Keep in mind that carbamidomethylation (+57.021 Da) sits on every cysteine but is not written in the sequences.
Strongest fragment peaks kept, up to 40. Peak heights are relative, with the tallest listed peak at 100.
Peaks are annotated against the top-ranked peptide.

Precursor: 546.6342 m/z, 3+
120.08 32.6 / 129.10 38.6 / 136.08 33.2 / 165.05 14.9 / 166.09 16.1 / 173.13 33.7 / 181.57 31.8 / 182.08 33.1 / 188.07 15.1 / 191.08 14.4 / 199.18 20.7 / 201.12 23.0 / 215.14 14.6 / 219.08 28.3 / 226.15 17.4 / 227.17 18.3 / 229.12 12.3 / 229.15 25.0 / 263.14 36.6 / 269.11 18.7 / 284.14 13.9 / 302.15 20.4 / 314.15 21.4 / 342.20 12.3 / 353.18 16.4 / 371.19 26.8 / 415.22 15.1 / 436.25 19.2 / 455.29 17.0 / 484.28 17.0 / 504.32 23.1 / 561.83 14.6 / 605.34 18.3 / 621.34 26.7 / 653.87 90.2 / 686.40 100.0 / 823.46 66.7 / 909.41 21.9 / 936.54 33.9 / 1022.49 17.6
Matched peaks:
686.40: y6
653.87: y12^2+
823.46: y7
936.54: y8
219.08: b2
371.19: PSSV internal
621.34: PSSVIH internal
314.15: b3-H2O
436.25: y12^3+
605.34: y11^2+
484.28: PSSVI internal
561.83: y10^2+
191.08: a2
Proposed sequence: MSIPSSVIHPAMVRL - 0.99
Elemental formula: C72H124N20O19S2
Matched intensity: 45%
Backbone bonds with an ion: 7 of 14
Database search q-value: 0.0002
Protein's organism: Homo sapiens
Residues whose order the peaks leave open: M1-S2, S6-V7, P10-L15

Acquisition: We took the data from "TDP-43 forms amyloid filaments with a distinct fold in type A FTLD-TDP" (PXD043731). Sample source (organism): Homo sapiens. Proteins were digested with chymotrypsin. Fragment spectra were generated by HCD and measured on Orbitrap Eclipse.